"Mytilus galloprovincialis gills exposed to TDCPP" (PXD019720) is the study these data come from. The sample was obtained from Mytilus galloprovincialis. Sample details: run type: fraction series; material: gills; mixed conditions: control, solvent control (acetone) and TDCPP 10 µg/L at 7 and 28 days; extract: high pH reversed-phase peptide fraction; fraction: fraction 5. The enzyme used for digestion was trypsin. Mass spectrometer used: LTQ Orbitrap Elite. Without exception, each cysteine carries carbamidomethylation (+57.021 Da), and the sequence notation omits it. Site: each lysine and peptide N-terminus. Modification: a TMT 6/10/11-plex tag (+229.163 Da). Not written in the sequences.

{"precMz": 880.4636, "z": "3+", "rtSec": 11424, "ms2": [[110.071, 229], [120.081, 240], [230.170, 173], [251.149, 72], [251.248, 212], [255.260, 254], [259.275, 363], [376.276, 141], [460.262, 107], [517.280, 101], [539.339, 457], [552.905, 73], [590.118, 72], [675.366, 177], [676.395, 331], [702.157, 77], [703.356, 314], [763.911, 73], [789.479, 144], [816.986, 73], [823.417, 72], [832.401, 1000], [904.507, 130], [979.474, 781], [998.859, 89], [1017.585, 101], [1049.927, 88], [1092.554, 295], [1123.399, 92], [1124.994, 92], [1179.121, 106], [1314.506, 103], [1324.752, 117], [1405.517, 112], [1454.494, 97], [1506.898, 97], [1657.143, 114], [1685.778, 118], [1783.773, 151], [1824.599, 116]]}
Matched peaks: 376.276 -> y1 +K, 539.339 -> y2 +Y, 676.395 -> y3 +H, 789.479 -> y4 +L, 904.507 -> y5 +D, 1017.585 -> y6 +L, 460.262 -> b2 +ET, 517.280 -> b3 +G, 703.356 -> b4 +W, 832.401 -> b5 +E, 979.474 -> b6 +F, 1092.554 -> b7 +I, 675.366 -> a4, 251.149 -> LH internal, 110.071 -> immonium H, 120.081 -> immonium F, 230.170 -> cleaved tag
Best candidate: ETGWEFISQTDVLDLHYK [confident]
Modified residues: only the fixed ones
Calculated mass: 2638.3685 Da
Mass error: +0.2 ppm
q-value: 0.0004
Species: Mytilus galloprovincialis
Observed mass: 2638.369 Da
Order not fixed by the main ion series: E1-T2, S8-V12